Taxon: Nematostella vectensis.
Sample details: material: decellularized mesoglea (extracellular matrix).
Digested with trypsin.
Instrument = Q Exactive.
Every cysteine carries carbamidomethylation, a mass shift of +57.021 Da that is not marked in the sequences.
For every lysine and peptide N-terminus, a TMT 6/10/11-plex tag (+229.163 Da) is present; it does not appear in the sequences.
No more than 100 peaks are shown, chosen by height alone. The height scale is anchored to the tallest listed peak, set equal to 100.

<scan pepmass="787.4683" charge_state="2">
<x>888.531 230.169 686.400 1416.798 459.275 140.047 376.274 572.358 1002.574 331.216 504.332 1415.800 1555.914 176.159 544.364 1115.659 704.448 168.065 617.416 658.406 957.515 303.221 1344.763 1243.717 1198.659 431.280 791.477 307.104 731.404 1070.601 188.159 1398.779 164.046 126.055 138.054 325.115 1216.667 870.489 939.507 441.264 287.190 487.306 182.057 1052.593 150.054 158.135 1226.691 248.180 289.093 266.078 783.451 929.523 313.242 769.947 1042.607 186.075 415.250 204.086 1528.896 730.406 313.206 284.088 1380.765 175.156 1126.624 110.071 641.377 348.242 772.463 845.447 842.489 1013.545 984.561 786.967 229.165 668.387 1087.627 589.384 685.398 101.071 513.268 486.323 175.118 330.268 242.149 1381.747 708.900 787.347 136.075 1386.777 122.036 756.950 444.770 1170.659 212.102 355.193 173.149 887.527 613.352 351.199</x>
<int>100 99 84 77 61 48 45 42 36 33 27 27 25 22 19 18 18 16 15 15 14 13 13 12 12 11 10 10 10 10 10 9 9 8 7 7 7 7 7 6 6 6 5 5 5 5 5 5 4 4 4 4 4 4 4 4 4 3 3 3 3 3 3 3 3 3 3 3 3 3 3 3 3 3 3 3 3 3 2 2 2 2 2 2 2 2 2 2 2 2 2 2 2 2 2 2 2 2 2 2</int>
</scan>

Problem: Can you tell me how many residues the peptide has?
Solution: Number of residues: 10.

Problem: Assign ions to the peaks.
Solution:
376.274: y1
504.332: y2
617.416: y3
704.448: y4
791.477: y5
888.531: y6
444.770: y6++
1002.574: y7
1115.659: y8
1243.717: y9
331.216: b1
459.275: b2
572.358: b3
686.400: b4
783.451: b5
870.489: b6
957.515: b7
1070.601: b8
1198.659: b9
486.323: y2-H2O
487.306: y2-NH3
984.561: y7-H2O
1226.691: y9-NH3
613.352: y9-H2O++
441.264: b2-H2O
668.387: b4-H2O
939.507: b7-H2O
1052.593: b8-H2O
303.221: a1
431.280: a2
544.364: a3
658.406: a4
842.489: a6
929.523: a7
1042.607: a8
1170.659: a9
212.102: int NP
242.149: int QL
513.268: int PSSLQ
101.071: immonium Q
230.169: tag ion

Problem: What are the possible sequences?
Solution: TQLNPSSLQK [0.99]

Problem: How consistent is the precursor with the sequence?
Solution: The error is -1.3 ppm relative to the theoretical m/z of 787.4693.

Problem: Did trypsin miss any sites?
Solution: Missed cleavages: none.

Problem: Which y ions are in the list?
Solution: y1, y2, y3, y4, y5, y6, y7, y8 and y9.

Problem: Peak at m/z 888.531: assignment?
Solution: For m/z 888.531, the assignment is y6: the last 6 residues (PSSLQK), charge 1+.